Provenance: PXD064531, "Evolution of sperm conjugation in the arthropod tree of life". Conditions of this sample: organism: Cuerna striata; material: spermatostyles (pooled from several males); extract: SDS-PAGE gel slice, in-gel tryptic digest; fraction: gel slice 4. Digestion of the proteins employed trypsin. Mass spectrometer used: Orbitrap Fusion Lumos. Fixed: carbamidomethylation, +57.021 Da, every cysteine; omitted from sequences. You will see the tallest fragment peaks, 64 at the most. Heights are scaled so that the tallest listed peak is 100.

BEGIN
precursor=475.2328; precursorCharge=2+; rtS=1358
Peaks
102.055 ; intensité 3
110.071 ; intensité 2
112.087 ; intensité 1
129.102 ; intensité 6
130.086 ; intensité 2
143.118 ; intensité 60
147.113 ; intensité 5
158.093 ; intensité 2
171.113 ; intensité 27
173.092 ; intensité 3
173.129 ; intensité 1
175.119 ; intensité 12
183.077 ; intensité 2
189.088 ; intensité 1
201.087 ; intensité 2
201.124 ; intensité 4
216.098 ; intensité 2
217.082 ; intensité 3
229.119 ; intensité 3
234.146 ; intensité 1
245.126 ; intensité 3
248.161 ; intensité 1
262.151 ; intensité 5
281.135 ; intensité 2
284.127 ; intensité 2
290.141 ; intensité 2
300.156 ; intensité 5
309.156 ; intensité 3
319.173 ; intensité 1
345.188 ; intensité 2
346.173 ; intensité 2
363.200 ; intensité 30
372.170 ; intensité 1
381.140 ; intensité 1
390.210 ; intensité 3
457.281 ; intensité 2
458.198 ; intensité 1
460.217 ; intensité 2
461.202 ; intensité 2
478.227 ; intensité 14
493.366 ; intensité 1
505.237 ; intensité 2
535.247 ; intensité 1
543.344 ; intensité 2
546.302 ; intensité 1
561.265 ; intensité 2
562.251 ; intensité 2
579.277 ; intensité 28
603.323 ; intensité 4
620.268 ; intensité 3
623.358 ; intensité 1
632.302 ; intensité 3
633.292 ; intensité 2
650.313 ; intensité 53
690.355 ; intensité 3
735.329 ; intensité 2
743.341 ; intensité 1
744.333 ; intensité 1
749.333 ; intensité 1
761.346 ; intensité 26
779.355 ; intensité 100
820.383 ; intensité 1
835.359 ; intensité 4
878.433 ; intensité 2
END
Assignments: 102.055 immonium E, 112.087 immonium R-NH3, 143.118 a2, 158.093 y1-NH3, 171.113 b2, 173.092 internal-AT, 175.119 y1, 183.077 internal-EA-H2O, 189.088 internal-TS, 201.087 internal-EA, 201.124 internal-VE-CO, 217.082 internal-TD, 229.119 internal-VE, 245.126 y2-NH3, 262.151 y2, 281.135 y5-H2O++, 290.141 y5++, 300.156 b3, 345.188 y3-H2O, 346.173 y3-NH3, 363.200 y3, 460.217 y4-H2O, 461.202 y4-NH3, 478.227 y4, 561.265 y5-H2O, 562.251 y5-NH3, 579.277 y5, 632.302 y6-H2O, 633.292 y6-NH3, 650.313 y6, 761.346 y7-H2O, 779.355 y7, 878.433 y8
Best match: AVEATDTSR (0.99)
PTMs: none
Calculated monoisotopic mass: 948.4512 Da
Precursor mass error: -0.2 ppm
Share of listed intensity explained: 86%
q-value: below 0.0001
Precursor neutral mass: 948.451 Da
Order not fixed by the main ion series: none